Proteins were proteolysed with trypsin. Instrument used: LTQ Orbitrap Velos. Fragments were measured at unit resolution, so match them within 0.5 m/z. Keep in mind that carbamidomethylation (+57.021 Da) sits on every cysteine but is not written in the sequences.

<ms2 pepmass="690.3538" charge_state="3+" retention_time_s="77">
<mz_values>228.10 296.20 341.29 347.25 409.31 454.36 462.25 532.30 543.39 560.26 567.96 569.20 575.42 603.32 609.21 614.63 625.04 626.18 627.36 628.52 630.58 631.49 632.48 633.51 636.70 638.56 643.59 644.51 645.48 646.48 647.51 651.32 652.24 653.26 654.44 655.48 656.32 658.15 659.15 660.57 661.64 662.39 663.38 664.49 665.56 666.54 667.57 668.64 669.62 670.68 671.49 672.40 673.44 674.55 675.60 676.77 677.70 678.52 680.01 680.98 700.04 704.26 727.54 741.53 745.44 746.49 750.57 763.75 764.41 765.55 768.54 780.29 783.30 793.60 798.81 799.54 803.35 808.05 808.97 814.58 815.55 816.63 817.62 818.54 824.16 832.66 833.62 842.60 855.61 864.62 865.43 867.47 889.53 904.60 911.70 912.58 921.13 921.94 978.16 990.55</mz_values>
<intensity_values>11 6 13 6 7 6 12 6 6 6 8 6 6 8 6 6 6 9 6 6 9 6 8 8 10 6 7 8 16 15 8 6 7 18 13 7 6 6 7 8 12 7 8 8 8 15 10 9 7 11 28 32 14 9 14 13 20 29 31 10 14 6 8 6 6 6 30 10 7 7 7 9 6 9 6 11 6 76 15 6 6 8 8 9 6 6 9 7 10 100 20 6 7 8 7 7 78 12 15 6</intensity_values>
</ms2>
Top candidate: INIIDTPGHVDFTIEVER as its M+1 isotope (0.55); IN(deam)IIDTPGHVDFTIEVER (0.15); another sequence or form (0.30)
Fragment ions for the leading candidate: 228.10: b2+, 341.29: b3+, 454.36: b4+, 532.30: y4+, 645.48: y5+, 700.04: y12++, 746.49: y6+, 750.57: y13++, 808.05: y14++, 833.62: b15++, 864.62: y15++, 921.13: y16++, 978.16: y17++